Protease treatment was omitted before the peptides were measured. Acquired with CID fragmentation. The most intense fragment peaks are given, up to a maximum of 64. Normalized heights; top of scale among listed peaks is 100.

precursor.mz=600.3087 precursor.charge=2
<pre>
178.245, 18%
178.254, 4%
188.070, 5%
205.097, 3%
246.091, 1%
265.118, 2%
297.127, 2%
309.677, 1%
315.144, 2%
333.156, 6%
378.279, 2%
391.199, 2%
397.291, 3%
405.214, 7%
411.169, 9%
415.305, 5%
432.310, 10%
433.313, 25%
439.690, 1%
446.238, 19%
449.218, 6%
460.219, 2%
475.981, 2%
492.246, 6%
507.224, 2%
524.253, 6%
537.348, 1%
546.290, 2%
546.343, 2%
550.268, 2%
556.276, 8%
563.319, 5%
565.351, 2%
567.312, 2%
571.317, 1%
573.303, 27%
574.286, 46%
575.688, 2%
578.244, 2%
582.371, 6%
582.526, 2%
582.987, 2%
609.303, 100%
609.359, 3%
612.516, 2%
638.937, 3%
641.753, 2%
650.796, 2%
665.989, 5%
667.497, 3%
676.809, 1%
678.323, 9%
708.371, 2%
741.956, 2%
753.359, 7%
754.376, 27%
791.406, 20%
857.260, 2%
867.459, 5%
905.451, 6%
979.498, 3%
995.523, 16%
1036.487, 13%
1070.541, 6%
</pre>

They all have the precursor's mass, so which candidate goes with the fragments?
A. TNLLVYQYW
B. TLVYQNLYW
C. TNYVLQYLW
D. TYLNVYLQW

D, which is TYLNVYLQW. Matched b and y ions by option: 2 for A, 2 for B, 3 for C and 10 for D.

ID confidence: 99%
Fragment ions:
205.097: y1 +W
333.156: y2 +Q
446.238: y3 +L
609.303: y4 +Y
708.371: y5 +V
265.118: b2 +TY
492.246: b4 +LN
754.376: b6 +VY
867.459: b7 +L
995.523: b8 +Q
315.144: y2-H2O
573.303: b5-H2O
574.286: b5-NH3
391.199: internal-YLN
405.214: internal-YLQ
Further peaks fit a co-eluting peptide: VYWTQLNMF (2+, m/z 601.29): y2 297.127, y3 411.169, b3 449.218, y4 524.253, b4 550.268, b5 678.323, y6 753.359, b6 791.406, b7 905.451, b8 1036.487